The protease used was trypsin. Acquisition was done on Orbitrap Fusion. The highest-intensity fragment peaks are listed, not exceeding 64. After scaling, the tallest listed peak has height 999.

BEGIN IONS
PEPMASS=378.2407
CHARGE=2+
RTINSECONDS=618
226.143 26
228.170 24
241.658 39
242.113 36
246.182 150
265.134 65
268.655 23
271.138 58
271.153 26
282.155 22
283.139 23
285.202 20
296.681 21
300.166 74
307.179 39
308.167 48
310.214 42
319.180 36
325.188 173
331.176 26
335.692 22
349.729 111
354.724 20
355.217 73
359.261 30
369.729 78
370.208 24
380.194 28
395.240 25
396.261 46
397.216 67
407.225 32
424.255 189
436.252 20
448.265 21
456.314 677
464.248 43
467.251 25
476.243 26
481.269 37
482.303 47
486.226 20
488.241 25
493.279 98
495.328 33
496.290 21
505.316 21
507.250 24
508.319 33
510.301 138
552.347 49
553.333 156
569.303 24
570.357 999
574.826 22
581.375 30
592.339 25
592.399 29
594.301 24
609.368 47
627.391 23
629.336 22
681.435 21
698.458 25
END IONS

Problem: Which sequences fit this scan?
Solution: GKNPIVK (99%)

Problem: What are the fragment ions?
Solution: 246.182: y2 +VK, 359.261: y3 +I, 456.314: y4 +P, 570.357: y5 +N, 698.458: y6 +K, 349.729: y6^2+, 300.166: b3 +GKN, 397.216: b4 +P, 510.301: b5 +I, 609.368: b6 +V, 228.170: y2-18, 553.333: y5-17, 681.435: y6-17, 282.155: b3-18, 283.139: b3-17, 380.194: b4-17, 493.279: b5-17, 592.339: b6-17, 482.303: a5, 581.375: a6, 369.729: precursor-17^2+, 424.255: internal NPIV

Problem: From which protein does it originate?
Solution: Large ribosomal subunit protein uL6 (rplF, A0A246GFJ4, Flavobacterium columnare), residues 130 to 136 (not unique: other genes encoding it, 1).

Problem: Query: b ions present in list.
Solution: b3, b4, b5 and b6.